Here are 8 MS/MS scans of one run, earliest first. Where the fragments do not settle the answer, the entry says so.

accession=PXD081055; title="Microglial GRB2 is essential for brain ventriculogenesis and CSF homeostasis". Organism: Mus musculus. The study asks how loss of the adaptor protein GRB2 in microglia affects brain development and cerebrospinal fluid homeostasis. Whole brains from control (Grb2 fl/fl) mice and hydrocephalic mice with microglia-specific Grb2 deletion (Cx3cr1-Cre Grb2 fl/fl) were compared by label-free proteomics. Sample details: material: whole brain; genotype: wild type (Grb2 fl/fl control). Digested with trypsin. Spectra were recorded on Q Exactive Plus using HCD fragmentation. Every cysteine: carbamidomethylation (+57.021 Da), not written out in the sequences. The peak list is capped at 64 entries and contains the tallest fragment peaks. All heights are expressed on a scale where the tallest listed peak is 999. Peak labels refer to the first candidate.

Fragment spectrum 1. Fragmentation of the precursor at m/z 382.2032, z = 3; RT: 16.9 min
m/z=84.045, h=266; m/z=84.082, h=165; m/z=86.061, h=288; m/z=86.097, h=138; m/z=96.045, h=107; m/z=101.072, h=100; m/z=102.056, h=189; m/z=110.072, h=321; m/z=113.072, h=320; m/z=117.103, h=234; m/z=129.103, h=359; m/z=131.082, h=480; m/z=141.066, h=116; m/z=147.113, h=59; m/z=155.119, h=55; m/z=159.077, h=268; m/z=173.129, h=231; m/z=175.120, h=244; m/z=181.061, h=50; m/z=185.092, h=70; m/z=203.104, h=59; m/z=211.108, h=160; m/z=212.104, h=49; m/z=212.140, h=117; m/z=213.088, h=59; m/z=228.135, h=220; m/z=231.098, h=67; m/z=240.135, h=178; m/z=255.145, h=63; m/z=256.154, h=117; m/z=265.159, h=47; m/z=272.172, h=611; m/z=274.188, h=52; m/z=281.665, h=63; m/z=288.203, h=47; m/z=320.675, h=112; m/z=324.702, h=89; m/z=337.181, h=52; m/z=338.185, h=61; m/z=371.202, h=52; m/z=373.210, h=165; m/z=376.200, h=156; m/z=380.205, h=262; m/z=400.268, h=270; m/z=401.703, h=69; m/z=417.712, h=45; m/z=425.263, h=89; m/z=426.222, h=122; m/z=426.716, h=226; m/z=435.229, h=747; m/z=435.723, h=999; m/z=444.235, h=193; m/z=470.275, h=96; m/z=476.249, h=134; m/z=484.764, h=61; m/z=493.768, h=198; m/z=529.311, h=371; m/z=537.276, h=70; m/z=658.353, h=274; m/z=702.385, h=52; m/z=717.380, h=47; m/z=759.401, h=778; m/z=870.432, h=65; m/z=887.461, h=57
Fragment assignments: 84.045 E-H2O immonium | 84.082 K-NH3 immonium | 101.072 Q immonium | 102.056 E immonium | 131.082 a2+ | 141.066 b2-H2O+ | 159.077 b2+ | 175.120 y1+ | 203.104 internal TE-CO | 213.088 internal TE-H2O | 228.135 internal VQ | 231.098 internal TE | 240.135 b3-H2O+ | 255.145 y2-NH3+ | 256.154 y4-H2O++ | 265.159 y4++ | 272.172 y2+ | 320.675 y5-H2O++ | 371.202 y6-H2O++ | 376.200 prec-H2O+++ | 380.205 y6++ | 400.268 y3+ | 435.229 y7-H2O++ | 435.723 y7-NH3++ | 444.235 y7++ | 484.764 y8-H2O++ | 493.768 y8++ | 529.311 y4+ | 658.353 y5+ | 759.401 y6+ | 870.432 y7-NH3+ | 887.461 y7+
ID: GTVQTEEKPR
Reliability: very high
Modifications: none | Formula: C47H81N15O18 | Calculated monoisotopic mass: 1143.5884 Da | Error: -0.5 ppm | Intensity explained: 66% | Backbone bonds with an ion: 8 of 9 | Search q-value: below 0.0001 | Order not shown by the fragments: G1-T2

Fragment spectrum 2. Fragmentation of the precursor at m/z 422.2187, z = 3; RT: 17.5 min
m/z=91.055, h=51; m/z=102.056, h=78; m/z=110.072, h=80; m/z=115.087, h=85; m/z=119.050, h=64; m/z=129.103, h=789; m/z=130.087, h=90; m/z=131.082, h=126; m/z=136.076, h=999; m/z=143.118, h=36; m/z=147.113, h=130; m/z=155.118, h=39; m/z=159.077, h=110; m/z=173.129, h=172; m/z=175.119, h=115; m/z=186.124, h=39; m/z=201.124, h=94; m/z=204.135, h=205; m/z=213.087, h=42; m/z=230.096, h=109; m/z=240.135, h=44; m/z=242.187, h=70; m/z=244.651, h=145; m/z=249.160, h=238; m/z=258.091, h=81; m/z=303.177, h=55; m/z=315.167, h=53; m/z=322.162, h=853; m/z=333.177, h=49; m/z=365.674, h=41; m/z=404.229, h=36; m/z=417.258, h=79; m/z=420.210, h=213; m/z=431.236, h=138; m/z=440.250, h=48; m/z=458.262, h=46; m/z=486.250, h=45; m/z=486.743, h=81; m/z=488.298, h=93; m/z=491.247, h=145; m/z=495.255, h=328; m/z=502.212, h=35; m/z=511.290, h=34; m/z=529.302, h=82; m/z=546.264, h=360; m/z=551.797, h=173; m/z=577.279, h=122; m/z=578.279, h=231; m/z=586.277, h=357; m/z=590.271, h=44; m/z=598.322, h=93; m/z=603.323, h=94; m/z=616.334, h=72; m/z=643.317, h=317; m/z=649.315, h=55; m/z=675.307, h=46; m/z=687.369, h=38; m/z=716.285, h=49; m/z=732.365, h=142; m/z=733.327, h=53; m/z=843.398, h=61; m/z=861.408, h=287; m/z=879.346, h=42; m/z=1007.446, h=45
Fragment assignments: 102.056 E immonium | 129.103 y1-H2O+ | 130.087 y1-NH3+ | 147.113 y1+ | 186.124 y2-H2O+ | 204.135 y2+ | 242.187 b2+ | 315.167 y3-H2O+ | 333.177 y3+ | 420.210 y4+ | 440.250 b4-H2O+ | 458.262 b4+ | 491.247 y5+ | 511.290 b5-H2O+ | 529.302 b5+ | 578.279 y6+ | 598.322 b6-H2O+ | 616.334 b6+ | 649.315 y7+ | 687.369 b7+
ID: KLESASASASEGK
Reliability: very high
Modifications: none | Formula: C51H89N15O22 | Calculated monoisotopic mass: 1263.6307 Da | Error: +2.9 ppm | Intensity explained: 28% | Backbone bonds with an ion: 10 of 12 | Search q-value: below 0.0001 | Order not shown by the fragments: K1-L2, E3-S4

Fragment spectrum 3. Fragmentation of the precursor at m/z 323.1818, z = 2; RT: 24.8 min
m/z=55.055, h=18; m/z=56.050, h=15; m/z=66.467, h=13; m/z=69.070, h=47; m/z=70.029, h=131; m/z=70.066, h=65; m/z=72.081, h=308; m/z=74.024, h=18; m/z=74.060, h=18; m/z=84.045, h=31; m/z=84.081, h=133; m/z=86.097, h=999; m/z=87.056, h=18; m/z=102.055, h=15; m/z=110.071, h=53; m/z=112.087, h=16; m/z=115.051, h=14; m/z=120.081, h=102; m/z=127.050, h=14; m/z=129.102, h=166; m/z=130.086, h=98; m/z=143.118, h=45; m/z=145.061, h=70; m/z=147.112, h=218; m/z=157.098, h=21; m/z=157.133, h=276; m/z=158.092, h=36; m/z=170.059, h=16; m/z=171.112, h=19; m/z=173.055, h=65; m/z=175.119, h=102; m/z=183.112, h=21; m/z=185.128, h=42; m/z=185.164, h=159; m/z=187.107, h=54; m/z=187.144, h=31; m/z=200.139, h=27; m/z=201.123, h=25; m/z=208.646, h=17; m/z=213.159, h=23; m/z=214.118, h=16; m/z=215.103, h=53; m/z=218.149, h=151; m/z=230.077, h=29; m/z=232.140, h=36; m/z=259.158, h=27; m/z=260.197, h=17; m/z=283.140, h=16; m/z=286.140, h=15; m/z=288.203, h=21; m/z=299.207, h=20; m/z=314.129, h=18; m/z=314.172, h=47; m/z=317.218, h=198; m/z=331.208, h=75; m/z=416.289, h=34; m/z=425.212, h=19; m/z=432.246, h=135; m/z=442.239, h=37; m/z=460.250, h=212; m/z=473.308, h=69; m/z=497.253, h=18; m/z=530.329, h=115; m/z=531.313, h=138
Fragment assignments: 72.081 V immonium | 84.081 K-NH3 immonium | 87.056 a2+ | 115.051 b2+ | 129.102 y1-H2O+ | 130.086 y1-NH3+ | 147.112 y1+ | 208.646 y4++ | 230.077 b3+ | 286.140 internal DVA | 299.207 y3-H2O+ | 317.218 y3+ | 416.289 y4+ | 531.313 y5+
ID: GGDVAVK
Reliability: moderate
Other possibilities: GGDVVAK (very low)
The order of two neighbouring residues is in doubt.

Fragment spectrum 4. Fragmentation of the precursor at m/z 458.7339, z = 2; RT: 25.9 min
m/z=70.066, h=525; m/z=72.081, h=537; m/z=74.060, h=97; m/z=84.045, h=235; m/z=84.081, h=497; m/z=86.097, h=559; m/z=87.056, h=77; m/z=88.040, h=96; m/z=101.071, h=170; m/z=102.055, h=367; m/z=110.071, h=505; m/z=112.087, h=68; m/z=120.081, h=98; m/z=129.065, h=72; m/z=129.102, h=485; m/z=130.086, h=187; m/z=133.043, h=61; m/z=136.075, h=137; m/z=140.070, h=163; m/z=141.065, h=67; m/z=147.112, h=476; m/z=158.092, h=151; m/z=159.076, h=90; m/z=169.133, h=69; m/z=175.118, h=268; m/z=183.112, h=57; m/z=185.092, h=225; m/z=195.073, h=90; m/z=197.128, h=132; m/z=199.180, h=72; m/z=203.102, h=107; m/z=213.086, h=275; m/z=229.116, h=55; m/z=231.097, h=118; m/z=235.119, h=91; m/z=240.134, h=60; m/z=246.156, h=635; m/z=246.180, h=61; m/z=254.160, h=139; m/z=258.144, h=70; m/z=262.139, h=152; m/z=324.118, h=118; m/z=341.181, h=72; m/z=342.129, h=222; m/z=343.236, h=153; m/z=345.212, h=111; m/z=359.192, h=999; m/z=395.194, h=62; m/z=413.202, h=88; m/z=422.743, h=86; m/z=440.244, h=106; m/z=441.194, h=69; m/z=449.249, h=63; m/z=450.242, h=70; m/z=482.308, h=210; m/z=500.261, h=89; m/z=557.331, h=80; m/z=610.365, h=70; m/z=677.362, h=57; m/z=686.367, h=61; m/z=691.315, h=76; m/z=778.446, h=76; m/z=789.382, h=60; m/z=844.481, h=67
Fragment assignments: 70.066 P immonium | 72.081 V immonium | 74.060 T immonium | 84.045 E-H2O immonium | 84.081 K-NH3 immonium | 88.040 D immonium | 102.055 a1+ | 129.102 y1-H2O+ | 130.086 y1-NH3+ | 147.112 y1+ | 203.102 a2+ | 213.086 b2-H2O+ | 231.097 b2+ | 262.139 y2+ | 341.181 y3-H2O+ | 342.129 b3-H2O+ | 359.192 y3+ | 441.194 b4-H2O+ | 557.331 y5+ | 686.367 y6+
ID: ETEVVPDK
Reliability: very high
Modifications: none | Formula: C39H65N9O16 | Calculated monoisotopic mass: 915.4549 Da | Error: -1.8 ppm | Intensity explained: 49% | Backbone bonds with an ion: 5 of 7 | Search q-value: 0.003 | Order not shown by the fragments: E1-T2

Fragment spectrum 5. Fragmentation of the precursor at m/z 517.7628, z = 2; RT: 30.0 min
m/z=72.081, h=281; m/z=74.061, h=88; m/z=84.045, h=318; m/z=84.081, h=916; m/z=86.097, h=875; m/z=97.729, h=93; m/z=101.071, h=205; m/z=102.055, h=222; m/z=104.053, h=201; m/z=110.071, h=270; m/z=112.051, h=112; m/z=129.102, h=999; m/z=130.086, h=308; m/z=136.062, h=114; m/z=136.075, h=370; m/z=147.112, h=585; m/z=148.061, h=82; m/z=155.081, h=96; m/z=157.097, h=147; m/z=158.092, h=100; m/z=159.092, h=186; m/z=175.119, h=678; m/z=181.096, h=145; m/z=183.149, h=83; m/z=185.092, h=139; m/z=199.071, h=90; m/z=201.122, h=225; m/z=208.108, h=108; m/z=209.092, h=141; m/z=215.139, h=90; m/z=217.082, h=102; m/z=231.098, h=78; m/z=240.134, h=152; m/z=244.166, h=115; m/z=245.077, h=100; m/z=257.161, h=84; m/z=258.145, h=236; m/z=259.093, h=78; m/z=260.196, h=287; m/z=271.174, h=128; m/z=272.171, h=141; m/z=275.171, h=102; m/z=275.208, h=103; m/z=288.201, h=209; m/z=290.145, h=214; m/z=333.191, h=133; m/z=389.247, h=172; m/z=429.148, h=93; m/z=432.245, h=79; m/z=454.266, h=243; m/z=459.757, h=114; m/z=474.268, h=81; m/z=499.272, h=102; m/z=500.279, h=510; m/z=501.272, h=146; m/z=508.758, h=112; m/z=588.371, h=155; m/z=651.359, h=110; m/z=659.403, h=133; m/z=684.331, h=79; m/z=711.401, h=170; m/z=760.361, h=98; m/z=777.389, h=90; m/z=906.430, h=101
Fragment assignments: 84.045 E-H2O immonium | 84.081 K-NH3 immonium | 102.055 E immonium | 129.102 y1-H2O+ | 130.086 y1-NH3+ | 147.112 y1+ | 240.134 b2-H2O+ | 258.145 b2+ | 275.171 y3+ | 501.272 b4+ | 508.758 prec-H2O++ | 760.361 b7+ | 777.389 y8+ | 906.430 y9+
ID: KEKDSDGAGK
Reliability: high
Modifications: none | Formula: C41H71N13O18 | Calculated monoisotopic mass: 1033.5040 Da | Error: +6.8 ppm | Intensity explained: 33% | Backbone bonds with an ion: 5 of 9 | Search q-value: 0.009 | Order not shown by the fragments: K3-D4, S5-G7, A8-G9

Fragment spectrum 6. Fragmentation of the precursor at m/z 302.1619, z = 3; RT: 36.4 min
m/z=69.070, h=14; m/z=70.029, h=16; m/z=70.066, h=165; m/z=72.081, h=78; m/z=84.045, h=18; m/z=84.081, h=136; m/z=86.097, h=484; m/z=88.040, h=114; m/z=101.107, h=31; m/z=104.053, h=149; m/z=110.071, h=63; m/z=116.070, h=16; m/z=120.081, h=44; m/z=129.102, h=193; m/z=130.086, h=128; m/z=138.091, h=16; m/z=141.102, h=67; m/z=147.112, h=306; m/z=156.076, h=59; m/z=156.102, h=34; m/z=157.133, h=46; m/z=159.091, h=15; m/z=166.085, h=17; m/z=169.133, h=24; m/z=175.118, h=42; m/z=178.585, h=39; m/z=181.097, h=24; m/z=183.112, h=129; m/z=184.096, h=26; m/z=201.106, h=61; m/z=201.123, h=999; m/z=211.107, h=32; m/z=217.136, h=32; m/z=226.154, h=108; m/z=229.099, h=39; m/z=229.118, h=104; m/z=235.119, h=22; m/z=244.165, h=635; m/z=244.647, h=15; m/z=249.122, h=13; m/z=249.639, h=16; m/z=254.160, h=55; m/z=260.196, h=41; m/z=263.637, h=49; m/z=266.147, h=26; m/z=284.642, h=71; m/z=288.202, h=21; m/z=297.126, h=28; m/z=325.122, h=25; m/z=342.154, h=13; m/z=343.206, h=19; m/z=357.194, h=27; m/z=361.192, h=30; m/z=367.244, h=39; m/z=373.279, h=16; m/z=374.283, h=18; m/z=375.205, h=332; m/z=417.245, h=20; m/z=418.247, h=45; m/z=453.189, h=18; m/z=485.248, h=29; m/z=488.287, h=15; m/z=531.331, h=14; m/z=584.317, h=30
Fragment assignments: 84.045 E-H2O immonium | 86.097 L/I immonium | 175.118 y1+ | 183.112 b2-H2O+ | 201.123 b2+ | 244.165 a3+ | 288.202 y2+ | 417.245 y3+
ID: SLAESELR
Reliability: high
Modifications: none | Formula: C37H65N11O15 | Calculated monoisotopic mass: 903.4662 Da | Error: -2.5 ppm | Intensity explained: 42% | Backbone bonds with an ion: 4 of 7 | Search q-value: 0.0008 | Order not shown by the fragments: S1-L2, A3-S5

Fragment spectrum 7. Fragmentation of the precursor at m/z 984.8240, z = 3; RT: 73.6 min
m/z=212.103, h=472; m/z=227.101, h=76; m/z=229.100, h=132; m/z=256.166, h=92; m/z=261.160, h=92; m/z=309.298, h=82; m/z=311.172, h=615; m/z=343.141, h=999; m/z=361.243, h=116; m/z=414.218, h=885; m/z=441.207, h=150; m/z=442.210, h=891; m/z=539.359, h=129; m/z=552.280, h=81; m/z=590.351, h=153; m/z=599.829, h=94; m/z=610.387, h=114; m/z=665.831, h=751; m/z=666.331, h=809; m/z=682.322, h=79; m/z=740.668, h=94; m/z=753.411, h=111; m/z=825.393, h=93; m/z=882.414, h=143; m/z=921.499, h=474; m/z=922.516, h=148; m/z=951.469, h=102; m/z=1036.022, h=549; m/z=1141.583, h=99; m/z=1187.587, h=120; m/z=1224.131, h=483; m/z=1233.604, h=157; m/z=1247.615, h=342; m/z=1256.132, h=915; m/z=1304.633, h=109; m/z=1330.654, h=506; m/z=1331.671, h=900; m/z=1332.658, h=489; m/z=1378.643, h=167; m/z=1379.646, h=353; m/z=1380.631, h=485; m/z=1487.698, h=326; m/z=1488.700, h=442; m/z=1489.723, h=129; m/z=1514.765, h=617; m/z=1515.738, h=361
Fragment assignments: 229.100 b2+ | 311.172 internal PNV | 343.141 b3+ | 361.243 y3+ | 414.218 a4+ | 441.207 internal PNTQ | 442.210 b4+ | 590.351 y5+ | 753.411 y6+ | 882.414 b8+ | 921.499 y8+ | 1036.022 y18++ | 1141.583 y20-H2O++ | 1187.587 y10+ | 1224.131 y22-CH4SO++ | 1247.615 y22-NH3++ | 1256.132 y22++ | 1514.765 y13+
ID: MPNVPNTQPAIM[+15.9949]KPTEEHPAYTQITK
Reliability: high
Modifications: oxidation on M12 | Formula: C129H206N34O41S2 | Calculated monoisotopic mass: 2951.4521 Da | Error: -0.7 ppm | Intensity explained: 50% | Backbone bonds with an ion: 10 of 25 | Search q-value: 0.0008 | Order not shown by the fragments: M1-P2, P5-Q8, P9-K13, P14-E16, E17-H18, P19-A20, T22-Q23, I24-K26

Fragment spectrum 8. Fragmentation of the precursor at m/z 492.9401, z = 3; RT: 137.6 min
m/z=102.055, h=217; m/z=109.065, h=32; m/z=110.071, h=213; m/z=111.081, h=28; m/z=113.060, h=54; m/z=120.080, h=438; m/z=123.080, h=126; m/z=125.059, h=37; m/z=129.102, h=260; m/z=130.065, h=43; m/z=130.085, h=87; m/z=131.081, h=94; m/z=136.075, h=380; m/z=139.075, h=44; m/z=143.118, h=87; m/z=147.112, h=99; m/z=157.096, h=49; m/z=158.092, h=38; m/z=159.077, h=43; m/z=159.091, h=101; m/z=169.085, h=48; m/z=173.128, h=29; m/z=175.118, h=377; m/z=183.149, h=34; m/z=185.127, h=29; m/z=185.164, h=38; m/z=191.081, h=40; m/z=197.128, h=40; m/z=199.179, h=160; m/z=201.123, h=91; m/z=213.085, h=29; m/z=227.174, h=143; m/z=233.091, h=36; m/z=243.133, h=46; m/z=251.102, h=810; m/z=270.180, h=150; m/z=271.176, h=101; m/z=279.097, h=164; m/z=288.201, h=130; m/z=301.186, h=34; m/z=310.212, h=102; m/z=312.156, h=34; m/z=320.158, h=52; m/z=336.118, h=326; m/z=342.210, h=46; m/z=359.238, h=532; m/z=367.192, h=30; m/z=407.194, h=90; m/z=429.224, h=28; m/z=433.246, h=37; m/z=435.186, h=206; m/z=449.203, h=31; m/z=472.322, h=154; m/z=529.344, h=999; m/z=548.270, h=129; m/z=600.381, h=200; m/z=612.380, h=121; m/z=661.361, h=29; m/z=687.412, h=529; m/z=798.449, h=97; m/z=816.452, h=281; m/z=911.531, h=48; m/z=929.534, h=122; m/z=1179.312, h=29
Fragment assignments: 102.055 E immonium | 129.102 internal GV-CO | 131.081 internal SA-CO | 136.075 Y immonium | 157.096 internal GV | 158.092 y1-NH3+ | 159.077 internal SA | 175.118 y1+ | 185.127 internal IA | 199.179 internal LL-CO | 227.174 internal LL | 243.133 internal LE | 251.102 a2+ | 270.180 internal GVL | 271.176 y2-NH3+ | 279.097 b2+ | 288.201 y2+ | 320.158 internal YGV | 336.118 b3+ | 342.210 y3-NH3+ | 359.238 y3+ | 407.194 a4+ | 433.246 internal YGVL | 435.186 b4+ | 472.322 y4+ | 529.344 y5+ | 548.270 b5+ | 600.381 y6+ | 687.412 y7+ | 798.449 y8-H2O+ | 816.452 y8+ | 911.531 y9-H2O+ | 929.534 y9+
ID: DYGVLLESAGIALR
Reliability: very high
Modifications: none | Formula: C66H109N17O21 | Calculated monoisotopic mass: 1475.7984 Da | Error: +0.1 ppm | Intensity explained: 76% | Backbone bonds with an ion: 12 of 13 | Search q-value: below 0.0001 | Order not shown by the fragments: D1-Y2